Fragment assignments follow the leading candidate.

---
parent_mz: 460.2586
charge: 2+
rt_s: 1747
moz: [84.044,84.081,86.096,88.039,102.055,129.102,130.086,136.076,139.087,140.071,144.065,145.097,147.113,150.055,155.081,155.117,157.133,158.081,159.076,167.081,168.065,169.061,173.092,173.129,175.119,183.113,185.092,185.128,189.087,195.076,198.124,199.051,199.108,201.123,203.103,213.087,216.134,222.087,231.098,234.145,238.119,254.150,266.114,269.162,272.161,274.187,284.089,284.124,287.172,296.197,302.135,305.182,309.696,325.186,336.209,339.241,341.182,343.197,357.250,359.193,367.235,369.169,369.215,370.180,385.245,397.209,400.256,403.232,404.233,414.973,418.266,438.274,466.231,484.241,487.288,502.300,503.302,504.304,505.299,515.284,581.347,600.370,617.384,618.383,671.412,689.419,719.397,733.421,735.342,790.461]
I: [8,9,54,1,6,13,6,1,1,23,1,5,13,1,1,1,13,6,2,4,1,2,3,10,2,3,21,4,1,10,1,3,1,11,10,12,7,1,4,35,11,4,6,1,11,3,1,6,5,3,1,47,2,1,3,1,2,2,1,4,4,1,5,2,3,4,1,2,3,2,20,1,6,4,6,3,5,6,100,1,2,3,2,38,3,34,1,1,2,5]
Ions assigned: 147.113 (y1), 234.145 (y2), 305.182 (y3), 418.266 (y4), 505.299 (y5), 618.383 (y6), 309.696 (y6++), 689.419 (y7), 790.461 (y8), 231.098 (b2), 302.135 (b3), 129.102 (y1-H2O), 130.086 (y1-NH3), 216.134 (y2-H2O), 287.172 (y3-H2O), 400.256 (y4-H2O), 201.123 (y4-NH3++), 487.288 (y5-H2O), 600.370 (y6-H2O), 671.412 (y7-H2O), 336.209 (y7-H2O++), 213.087 (b2-H2O), 284.124 (b3-H2O), 397.209 (b4-H2O), 484.241 (b5-H2O), 102.055 (a1), 203.103 (a2), 145.097 (internal TA-CO), 155.081 (internal TA-H2O), 157.133 (internal AL-CO), 159.076 (internal AS), 173.092 (internal TA), 185.128 (internal AL), 254.150 (internal ALS-H2O), 272.161 (internal ALS), 359.193 (internal SIAS), 385.245 (internal ALSI), 84.044 (imm(E-H2O)), 84.081 (imm(K-NH3)), 86.096 (imm(L/I))
Best hit: ETALSIASK
Confidence: confident
Molecular formula: C39H70N10O15; Bond coverage: 8 of 8; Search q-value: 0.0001; Measured neutral mass: 918.503 Da; Order not shown by the fragments: none

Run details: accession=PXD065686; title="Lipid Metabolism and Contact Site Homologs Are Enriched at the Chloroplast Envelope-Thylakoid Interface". Species of origin: Lathyrus oleraceus. Sample conditions: material: chloroplast membrane fraction; extract: sucrose gradient membrane fraction, in-gel tryptic digest. Peptides were produced with trypsin as the protease. Run on Orbitrap Eclipse.